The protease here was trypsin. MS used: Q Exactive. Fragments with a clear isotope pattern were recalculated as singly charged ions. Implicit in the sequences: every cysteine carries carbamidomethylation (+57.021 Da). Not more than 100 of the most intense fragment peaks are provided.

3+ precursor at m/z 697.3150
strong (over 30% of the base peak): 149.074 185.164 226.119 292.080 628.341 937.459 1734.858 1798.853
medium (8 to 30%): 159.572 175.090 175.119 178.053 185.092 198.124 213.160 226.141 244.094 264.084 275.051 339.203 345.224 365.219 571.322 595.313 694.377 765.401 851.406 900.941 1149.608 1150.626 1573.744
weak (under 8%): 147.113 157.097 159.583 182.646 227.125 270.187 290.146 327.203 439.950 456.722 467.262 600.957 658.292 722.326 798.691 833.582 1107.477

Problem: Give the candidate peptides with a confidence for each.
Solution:
1. MCPQLQQYEM[Oxidation]HGPEGLR (0.99)

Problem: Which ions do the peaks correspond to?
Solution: 175.119 y1, 264.084 a2, 292.080 b2, 339.203 PQL internal, 345.224 y3, 456.722 y8++, 467.262 PQLQ internal, 571.322 y5, 628.341 y6, 658.292 y11-NH3++, 722.326 y12-NH3++, 765.401 y7, 851.406 y14++, 1573.744 y13, 1734.858 y15-CH4SO, 1798.853 y15

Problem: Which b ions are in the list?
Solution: b2.